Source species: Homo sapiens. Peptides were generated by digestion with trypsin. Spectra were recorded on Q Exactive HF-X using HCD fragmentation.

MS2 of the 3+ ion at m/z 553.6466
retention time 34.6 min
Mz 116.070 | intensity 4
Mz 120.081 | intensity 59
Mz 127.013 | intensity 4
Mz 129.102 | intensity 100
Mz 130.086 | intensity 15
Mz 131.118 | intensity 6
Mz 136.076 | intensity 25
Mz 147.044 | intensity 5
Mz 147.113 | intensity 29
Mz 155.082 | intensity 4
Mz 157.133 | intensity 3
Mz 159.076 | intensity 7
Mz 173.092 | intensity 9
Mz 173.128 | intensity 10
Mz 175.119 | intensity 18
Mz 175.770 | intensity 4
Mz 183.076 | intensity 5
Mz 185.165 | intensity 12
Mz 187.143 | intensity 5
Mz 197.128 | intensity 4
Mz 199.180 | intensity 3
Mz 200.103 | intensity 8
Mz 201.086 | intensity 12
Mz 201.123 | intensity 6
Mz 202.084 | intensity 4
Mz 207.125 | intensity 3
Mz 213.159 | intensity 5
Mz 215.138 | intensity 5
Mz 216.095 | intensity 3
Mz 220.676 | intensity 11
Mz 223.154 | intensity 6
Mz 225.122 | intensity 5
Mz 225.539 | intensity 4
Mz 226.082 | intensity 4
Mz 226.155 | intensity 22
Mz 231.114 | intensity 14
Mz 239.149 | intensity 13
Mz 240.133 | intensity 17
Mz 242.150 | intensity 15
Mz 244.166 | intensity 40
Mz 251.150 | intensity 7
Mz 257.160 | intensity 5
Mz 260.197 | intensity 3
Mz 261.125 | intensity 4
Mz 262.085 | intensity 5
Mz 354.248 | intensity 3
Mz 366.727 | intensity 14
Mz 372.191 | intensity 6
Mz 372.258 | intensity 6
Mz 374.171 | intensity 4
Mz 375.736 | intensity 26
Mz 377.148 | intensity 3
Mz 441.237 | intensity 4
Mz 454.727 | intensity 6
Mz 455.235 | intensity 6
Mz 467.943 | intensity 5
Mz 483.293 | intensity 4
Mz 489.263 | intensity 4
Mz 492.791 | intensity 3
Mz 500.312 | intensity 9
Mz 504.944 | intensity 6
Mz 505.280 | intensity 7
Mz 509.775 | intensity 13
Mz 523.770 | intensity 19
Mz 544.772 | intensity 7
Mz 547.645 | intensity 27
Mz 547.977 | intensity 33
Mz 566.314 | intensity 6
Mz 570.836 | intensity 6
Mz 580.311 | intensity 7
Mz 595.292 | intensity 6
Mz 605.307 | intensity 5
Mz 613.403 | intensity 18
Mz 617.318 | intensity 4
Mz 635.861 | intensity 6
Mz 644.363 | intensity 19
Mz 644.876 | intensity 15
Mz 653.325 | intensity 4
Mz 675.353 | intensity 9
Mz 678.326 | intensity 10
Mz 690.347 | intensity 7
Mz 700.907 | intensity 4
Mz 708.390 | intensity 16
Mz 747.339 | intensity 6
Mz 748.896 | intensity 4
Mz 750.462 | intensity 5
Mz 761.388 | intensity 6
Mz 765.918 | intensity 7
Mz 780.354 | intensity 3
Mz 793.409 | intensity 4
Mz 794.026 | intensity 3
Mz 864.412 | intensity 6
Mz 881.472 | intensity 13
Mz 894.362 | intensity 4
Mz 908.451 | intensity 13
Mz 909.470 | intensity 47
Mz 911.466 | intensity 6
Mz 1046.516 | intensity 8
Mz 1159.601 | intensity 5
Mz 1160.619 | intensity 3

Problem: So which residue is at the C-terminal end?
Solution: Lysine, symbol K.

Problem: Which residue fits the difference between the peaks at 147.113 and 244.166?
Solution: The gap equals 97.053 and corresponds to proline (P), which has a residue mass of 97.053.

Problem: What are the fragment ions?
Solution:
* 147.11 = y1
* 244.17 = y2
* 372.26 = y3
* 500.31 = y4
* 613.40 = y5
* 750.46 = y6
* 375.74 = y6²⁺
* 492.79 = y8²⁺
* 570.84 = y9²⁺
* 644.36 = y10²⁺
* 700.91 = y11²⁺
* 372.19 = b3
* 675.35 = b5
* 909.47 = b7
* 455.24 = b7²⁺
* 1046.52 = b8
* 523.77 = b8²⁺
* 1159.60 = b9
* 580.31 = b9²⁺
* 708.39 = b11²⁺
* 129.10 = y1-H2O
* 130.09 = y1-NH3
* 226.16 = y2-H2O
* 354.25 = y3-H2O
* 483.29 = y4-NH3
* 242.15 = y4-NH3²⁺
* 635.86 = y10-NH3²⁺
* 231.11 = a2
* 881.47 = a7
* 547.65 = parent-H2O³⁺
* 547.98 = parent-NH3³⁺
* 223.15 = int. HI-CO
* 251.15 = int. HI
* 257.16 = int. QK
* 120.08 = Imm-F

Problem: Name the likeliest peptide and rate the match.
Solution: [Gln->pyro-Glu]-QFLFRPHHIQKPK
Probability: 0.99